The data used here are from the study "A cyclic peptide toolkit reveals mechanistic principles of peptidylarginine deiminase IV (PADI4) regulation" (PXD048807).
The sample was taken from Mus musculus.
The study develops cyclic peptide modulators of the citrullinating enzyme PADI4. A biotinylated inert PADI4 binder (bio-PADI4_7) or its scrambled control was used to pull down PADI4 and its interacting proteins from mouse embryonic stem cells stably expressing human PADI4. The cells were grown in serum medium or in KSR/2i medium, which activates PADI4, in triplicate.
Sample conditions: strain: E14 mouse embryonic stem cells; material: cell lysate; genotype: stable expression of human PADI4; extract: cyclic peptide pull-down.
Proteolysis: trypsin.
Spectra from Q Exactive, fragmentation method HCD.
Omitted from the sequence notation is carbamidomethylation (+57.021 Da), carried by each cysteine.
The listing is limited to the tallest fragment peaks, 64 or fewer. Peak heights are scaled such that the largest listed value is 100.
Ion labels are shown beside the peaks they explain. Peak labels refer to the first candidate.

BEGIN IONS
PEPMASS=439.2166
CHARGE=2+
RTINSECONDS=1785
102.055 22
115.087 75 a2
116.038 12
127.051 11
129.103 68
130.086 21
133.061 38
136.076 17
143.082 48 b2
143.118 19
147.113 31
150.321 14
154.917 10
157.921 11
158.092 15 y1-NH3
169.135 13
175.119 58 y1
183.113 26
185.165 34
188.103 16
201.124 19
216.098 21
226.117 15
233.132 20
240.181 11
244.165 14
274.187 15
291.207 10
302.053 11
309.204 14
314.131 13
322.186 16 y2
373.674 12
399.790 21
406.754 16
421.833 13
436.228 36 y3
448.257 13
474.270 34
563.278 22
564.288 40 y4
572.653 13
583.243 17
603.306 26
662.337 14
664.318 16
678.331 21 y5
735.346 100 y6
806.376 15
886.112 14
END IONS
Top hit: AAGNQNFR (high, 99%)
Chemical formula: C36H56N14O12 | Error: -1.8 ppm | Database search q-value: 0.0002 | From protein: Mitochondrial import receptor subunit TOM34 (Tomm34, Q9CYG7) | Protein positions: 14-21 | Protein's organism: Mus musculus | Observed mass: 876.419 Da | Residues whose order the peaks leave open: none